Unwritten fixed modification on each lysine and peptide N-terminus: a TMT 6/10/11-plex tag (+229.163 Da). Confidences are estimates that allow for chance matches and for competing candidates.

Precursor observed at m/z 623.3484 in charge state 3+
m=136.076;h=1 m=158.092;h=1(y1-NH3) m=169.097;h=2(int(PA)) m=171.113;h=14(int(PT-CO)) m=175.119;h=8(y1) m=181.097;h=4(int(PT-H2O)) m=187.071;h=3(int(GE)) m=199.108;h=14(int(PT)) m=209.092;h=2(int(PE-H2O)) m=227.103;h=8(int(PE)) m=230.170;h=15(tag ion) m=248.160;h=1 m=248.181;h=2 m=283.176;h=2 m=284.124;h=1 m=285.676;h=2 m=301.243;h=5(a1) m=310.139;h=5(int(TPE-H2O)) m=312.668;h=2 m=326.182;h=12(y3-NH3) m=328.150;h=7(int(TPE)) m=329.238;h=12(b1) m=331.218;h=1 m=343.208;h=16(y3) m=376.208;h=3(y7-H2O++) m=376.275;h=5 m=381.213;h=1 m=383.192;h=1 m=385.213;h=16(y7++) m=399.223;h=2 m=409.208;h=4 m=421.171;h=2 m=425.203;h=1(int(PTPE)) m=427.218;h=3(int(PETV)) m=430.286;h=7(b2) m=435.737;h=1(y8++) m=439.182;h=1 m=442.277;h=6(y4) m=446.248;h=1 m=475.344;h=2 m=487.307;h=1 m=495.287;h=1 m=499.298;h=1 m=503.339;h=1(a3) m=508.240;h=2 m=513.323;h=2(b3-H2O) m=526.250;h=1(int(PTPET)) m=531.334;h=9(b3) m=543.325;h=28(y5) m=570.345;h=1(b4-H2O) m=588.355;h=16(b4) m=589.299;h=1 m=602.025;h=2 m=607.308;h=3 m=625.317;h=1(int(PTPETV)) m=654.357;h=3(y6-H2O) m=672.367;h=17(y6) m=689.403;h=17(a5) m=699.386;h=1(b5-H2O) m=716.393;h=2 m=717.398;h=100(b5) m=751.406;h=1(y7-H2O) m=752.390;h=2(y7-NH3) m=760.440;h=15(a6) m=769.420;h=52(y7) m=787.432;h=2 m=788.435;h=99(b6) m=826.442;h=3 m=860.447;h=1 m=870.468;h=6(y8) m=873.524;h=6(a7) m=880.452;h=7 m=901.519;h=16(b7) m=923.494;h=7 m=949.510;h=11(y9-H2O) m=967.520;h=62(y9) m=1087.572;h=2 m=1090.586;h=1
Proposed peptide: VTTGEAIPTPETVPAR
Chance of being right: 99%
Modifications: only the fixed ones
Molecular formula: C79[13C]4H139N20[15N]O27
Calculated monoisotopic mass: 1867.0254 Da
Precursor error: -1.1 ppm
Intensity explained: 90%
Protein's organism: Drosophila melanogaster
Neutral mass: 1867.023 Da

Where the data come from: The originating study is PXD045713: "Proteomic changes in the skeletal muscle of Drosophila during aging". The sample was prepared from Drosophila melanogaster. Conditions of this sample: run type: fraction series; strain: w1118; material: thorax (skeletal muscle), male; mixed conditions: age 1 week and 8 weeks; fraction: 10. enzyme=trypsin. Acquired on Orbitrap Fusion with HCD.